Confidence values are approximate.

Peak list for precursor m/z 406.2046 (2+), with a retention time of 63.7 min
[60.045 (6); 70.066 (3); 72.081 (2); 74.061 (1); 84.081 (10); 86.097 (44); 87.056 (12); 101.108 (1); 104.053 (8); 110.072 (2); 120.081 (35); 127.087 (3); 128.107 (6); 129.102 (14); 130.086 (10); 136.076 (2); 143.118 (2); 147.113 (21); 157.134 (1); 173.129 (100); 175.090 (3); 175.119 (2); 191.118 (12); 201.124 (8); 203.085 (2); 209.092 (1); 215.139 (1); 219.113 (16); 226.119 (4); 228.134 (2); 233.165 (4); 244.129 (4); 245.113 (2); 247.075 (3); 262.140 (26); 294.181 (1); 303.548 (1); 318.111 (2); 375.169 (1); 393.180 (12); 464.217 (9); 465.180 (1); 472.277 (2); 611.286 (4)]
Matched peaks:
- y1 +K, 147.113
- y2 +D, 262.140
- y3 +M, 393.180
- y4 +A, 464.217
- y5 +F, 611.286
- b2 +SL, 201.124
- y1-H2O, 129.102
- y1-NH3, 130.086
- y2-H2O, 244.129
- y2-NH3, 245.113
- y3-H2O, 375.169
- a1, 60.045
- a2, 173.129
- int. AM-CO, 175.090
- int. FA-CO, 191.118
- int. AM, 203.085
- int. FA, 219.113
- int. MD, 247.075
- int. AMD, 318.111
- int. FAMD, 465.180
- imm. K-NH3, 84.081
- imm. L/I, 86.097
- imm. K, 101.108
- imm. M, 104.053
- imm. F, 120.081
Top candidate: SLFAMDK
Chance of being right: 99%
Theoretical neutral mass: 810.3946 Da | Precursor error: +0.1 ppm | Share of listed intensity explained: 87% | Cleavages seen: 5 of 6 | Precursor neutral mass: 810.395 Da

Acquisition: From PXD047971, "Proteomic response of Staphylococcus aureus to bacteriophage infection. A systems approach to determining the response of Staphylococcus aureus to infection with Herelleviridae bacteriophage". The sample was sourced from Staphylococcus aureus. The sample: strain: SA191REV (sequence type 239); material: cells; medium: LB. The sample was digested using trypsin. The data come from Q Exactive HF.